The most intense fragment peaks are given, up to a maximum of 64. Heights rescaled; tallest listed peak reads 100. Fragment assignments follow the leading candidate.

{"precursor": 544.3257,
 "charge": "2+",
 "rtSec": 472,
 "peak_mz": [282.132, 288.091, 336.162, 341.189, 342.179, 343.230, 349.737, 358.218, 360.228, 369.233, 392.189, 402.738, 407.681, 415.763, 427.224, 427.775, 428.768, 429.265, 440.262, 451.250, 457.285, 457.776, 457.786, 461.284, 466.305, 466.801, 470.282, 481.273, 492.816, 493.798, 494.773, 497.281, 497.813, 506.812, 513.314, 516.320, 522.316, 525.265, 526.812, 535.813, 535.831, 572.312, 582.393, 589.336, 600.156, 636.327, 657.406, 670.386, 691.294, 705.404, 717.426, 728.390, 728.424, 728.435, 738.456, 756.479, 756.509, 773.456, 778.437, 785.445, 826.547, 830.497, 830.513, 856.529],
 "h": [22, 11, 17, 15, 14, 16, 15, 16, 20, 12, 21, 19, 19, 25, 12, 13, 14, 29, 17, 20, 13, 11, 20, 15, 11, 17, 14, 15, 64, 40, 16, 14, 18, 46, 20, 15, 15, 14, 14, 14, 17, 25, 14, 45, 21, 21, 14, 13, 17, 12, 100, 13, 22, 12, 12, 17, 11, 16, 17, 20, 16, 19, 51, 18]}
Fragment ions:
  360.228 y4
  589.336 y6
  717.426 y7
  830.513 y8
  415.763 y8^2
  493.798 y10^2
  728.435 b7
  856.529 b8
  428.768 b8^2
  457.285 b9^2
  506.812 b10^2
  572.312 y6-NH3
  497.813 b10-H2O^2
  535.813 parent-NH3^2
Proposed peptide: TGVLKQTKGVG
P(correct): 99%
Elemental formula: C47H86N14O15 | Precursor mass error: -2.6 ppm | Intensity explained: 34% | Backbone bonds with an ion: 8 of 10

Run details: Species: Mus musculus. Sample details: material: liver; extract: endogenous peptide extract. The peptides under study were measured in the absence of a protease digestion step. Instrument used: timsTOF HT.